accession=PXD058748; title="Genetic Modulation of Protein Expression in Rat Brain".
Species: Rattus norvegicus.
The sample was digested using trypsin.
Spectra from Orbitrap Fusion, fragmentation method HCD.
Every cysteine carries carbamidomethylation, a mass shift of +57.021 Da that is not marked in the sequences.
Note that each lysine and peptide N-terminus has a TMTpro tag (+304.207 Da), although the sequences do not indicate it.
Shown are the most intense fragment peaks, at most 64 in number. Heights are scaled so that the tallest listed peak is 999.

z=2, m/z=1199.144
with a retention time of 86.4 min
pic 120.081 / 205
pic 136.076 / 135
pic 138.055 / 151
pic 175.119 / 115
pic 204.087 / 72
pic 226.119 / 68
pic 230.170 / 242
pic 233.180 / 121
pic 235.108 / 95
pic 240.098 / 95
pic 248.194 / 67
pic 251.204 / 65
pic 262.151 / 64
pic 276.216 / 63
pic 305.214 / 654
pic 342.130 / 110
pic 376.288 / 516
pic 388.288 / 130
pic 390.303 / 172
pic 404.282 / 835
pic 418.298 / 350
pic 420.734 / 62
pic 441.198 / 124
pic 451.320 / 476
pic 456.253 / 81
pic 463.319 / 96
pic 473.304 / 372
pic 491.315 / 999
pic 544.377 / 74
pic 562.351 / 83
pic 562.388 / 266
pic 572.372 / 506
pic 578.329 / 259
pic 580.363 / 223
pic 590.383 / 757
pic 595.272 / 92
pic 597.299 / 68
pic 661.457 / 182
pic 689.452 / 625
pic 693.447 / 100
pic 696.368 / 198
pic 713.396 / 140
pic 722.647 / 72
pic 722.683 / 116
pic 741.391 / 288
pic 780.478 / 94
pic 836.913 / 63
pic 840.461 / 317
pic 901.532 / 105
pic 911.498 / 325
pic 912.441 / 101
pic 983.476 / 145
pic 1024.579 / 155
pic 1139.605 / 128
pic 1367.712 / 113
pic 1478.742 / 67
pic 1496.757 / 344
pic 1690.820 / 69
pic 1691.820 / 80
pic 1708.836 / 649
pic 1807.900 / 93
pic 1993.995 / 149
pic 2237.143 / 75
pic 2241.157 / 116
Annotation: 491.315 (b2), 404.282 (b1), 590.383 (b3), 305.214 (intact tag), 1708.836 (y16), 689.452 (b4), 376.288 (a1), 572.372 (b3-H2O), 473.304 (b2-H2O), 1496.757 (y14), 562.388 (a3), 120.081 (imm F), 696.368 (y6), 661.457 (a4), 1993.995 (y19), 983.476 (y9), 441.198 (int VPDE), 175.119 (y1), 1367.712 (y13), 342.130 (int PDE), 901.532 (b6), 912.441 (y8), 463.319 (a2), 235.108 (int SF), 1807.900 (y17), 1691.820 (y16-NH3), 1690.820 (y16-H2O), 597.299 (y5), 1478.742 (y14-H2O), 262.151 (y2)
What it could be:
1) VSVVPDEVATIASEVTSFSR (99%)
PTMs: only the fixed ones | Bonds covered: 12 of 19 | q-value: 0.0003 | Observed mass: 2396.273 Da | Order taken from the database: P5-D6, V8-I11, S13-E14, T16-F18